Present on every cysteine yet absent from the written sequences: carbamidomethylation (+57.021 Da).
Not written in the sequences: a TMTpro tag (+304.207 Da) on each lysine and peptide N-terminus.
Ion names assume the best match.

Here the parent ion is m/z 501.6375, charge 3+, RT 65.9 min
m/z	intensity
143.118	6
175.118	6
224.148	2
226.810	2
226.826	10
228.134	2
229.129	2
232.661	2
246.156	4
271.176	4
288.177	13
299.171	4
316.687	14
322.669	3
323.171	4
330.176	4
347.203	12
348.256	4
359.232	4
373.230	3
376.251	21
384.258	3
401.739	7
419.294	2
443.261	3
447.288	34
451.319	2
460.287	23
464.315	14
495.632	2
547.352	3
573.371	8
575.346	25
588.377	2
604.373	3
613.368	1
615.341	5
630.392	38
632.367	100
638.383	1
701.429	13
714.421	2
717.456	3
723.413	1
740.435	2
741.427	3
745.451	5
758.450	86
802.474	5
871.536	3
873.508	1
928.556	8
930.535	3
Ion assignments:
175.12 y1 +R
246.16 y2 +A
347.20 y3 +T
460.29 y4 +L
573.37 y5 +L
630.39 y6 +G
701.43 y7 +A
758.45 y8 +G
871.54 y9 +I
928.56 y10 +G
376.25 b1 +A
447.29 b2 +A
575.35 b3 +Q
632.37 b4 +G
745.45 b5 +I
802.47 b6 +G
873.51 b7 +A
930.54 b8 +G
229.13 y2-NH3
330.18 y3-NH3
443.26 y4-NH3
613.37 y6-NH3
740.44 y8-H2O
741.43 y8-NH3
615.34 b4-NH3
348.26 a1
419.29 a2
547.35 a3
604.37 a4
717.46 a5
495.63 precursor-H2O+++
228.13 internal GIG
299.17 internal QGI
Top hit: AAQGIGAGLLTAR (confident)
Mods: only the fixed ones; Elemental formula: C59[13C]7H116N18[15N]2O19; Backbone bonds with an ion: 12 of 12; Observed mass: 1501.891 Da

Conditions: Digest: trypsin. Spectrometer: Orbitrap Fusion Lumos.